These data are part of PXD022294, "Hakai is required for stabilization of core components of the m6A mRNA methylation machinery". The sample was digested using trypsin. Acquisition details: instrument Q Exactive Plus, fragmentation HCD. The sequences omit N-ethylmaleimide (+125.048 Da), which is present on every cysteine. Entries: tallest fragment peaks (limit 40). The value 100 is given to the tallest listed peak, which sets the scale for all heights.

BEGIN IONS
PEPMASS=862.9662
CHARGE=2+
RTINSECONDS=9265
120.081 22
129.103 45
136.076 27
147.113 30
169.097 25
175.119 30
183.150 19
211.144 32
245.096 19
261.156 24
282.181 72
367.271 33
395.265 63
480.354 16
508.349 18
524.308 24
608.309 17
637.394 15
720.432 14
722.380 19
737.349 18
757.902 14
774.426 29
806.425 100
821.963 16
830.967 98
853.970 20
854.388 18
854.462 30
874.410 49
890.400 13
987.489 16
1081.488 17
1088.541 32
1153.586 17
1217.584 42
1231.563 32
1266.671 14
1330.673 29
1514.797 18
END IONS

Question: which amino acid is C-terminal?
K, that is, lysine.

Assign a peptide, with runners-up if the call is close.
IPALLETIHESM[Oxidation]LNK
ID confidence: 0.99

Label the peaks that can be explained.
147.11 y1+
261.16 y2+
608.31 y5+
737.35 y6+
874.41 y7+
987.49 y8+
1088.54 y9+
1217.58 y10+
1330.67 y11+
722.38 y12++
1514.80 y13+
757.90 y13++
806.43 y14++
211.14 b2+
282.18 b3+
395.27 b4+
508.35 b5+
637.39 b6+
129.10 y1-H2O+
1153.59 y10-CH4SO+
1266.67 y11-CH4SO+
774.43 y14-CH4SO++
720.43 b7-H2O+
183.15 a2+
367.27 a4+
480.35 a5+
830.97 prec-CH4SO++
853.97 prec-H2O++
854.46 prec-NH3++
169.10 internal-PA
524.31 internal-PALLE

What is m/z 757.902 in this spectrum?
The peak at m/z 757.902 is the ion y13++, which here means the last 13 residues (ALLETIHESMLNK), charge 2+.

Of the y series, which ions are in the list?
y1, y2, y5, y6, y7, y8, y9, y10, y11, y12, y13 and y14.

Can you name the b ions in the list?
b2, b3, b4, b5 and b6.